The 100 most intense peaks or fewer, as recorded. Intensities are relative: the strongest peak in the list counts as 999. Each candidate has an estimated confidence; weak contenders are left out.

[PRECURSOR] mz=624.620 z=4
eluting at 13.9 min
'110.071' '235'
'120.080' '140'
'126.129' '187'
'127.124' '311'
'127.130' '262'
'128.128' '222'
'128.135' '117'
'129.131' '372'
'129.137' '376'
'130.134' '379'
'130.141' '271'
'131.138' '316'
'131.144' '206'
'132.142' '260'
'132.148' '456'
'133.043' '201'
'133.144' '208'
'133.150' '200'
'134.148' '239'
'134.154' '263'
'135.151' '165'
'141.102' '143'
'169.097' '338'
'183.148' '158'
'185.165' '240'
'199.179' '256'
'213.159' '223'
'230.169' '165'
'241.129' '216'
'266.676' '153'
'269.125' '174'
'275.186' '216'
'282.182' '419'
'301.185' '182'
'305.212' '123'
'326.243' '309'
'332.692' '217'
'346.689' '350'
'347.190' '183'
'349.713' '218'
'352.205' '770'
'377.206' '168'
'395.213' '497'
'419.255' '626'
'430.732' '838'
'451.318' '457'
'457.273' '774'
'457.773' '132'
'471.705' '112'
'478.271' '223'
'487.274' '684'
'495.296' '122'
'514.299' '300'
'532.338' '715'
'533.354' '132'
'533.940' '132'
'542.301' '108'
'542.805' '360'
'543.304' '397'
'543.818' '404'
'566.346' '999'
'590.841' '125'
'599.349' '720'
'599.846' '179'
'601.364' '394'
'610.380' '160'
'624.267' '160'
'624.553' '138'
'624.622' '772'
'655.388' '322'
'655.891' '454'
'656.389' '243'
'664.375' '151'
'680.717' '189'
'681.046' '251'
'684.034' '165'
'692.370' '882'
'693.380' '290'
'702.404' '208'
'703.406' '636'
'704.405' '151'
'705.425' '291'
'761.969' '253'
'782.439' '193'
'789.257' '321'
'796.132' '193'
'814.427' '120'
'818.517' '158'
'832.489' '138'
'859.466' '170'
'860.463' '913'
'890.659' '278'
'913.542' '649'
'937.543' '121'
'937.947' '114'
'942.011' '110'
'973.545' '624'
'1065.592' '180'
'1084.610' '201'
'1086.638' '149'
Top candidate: [TMTpro]-NLC[Carbamidomethyl]PALIVILGNPIHDK[TMTpro]
Chance of being right: 0.99
Close rivals: -
Share of listed intensity explained: 69% | Cleavages seen: 14 of 16 | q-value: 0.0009 | From protein: Brefeldin A-inhibited guanine nucleotide-exchange protein 3 (ARFGEF3, Q5TH69) | Protein's organism: Homo sapiens | Measured neutral mass: 2494.451 Da | Order not shown by the fragments: P4-A5, P13-I14
Explained peaks: 110.071 -> imm H, 126.129 -> tag reporter, 127.124 -> tag reporter, 127.130 -> tag reporter, 128.128 -> tag reporter, 128.135 -> tag reporter, 129.131 -> tag reporter, 129.137 -> tag reporter, 130.134 -> tag reporter, 130.141 -> tag reporter, 131.138 -> tag reporter, 131.144 -> tag reporter, 132.142 -> tag reporter, 132.148 -> tag reporter, 133.043 -> imm C(cam), 133.144 -> tag reporter, 133.150 -> tag reporter, 134.148 -> tag reporter, 134.154 -> tag reporter, 135.151 -> tag reporter, 141.102 -> internal PA-CO, 169.097 -> internal PA, 185.165 -> internal IV-CO, 213.159 -> internal IV, 269.125 -> internal GNP, 282.182 -> internal PAL, 305.212 -> cleaved tag, 326.243 -> internal LIV, 352.205 -> y3++, 419.255 -> b1+, 451.318 -> y1+, 457.273 -> y5++, 457.773 -> y5++ isotope, 514.299 -> y6++, 532.338 -> b2+, 542.805 -> y7++, 543.304 -> y7++ isotope, 566.346 -> y2+, 590.841 -> y8-NH3++, 599.349 -> y8++, 599.846 -> y8++ isotope, 624.622 -> prec++++, 655.388 -> y15+++, 655.891 -> y9++, 656.389 -> y9++ isotope, 664.375 -> a3+, 692.370 -> b3+, 693.380 -> b3+ isotope, 703.406 -> y3+, 704.405 -> y3+ isotope, 705.425 -> y10++, 761.969 -> y11++, 818.517 -> y12++, 832.489 -> prec+++, 860.463 -> b5+, 913.542 -> y5+, 973.545 -> b6+, 1084.610 -> y7+, 1086.638 -> b7+

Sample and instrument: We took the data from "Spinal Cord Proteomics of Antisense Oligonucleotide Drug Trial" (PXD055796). The sample derives from Homo sapiens. Peptides were generated by digestion with trypsin. Fragmentation by HCD; spectra measured on Orbitrap Astral.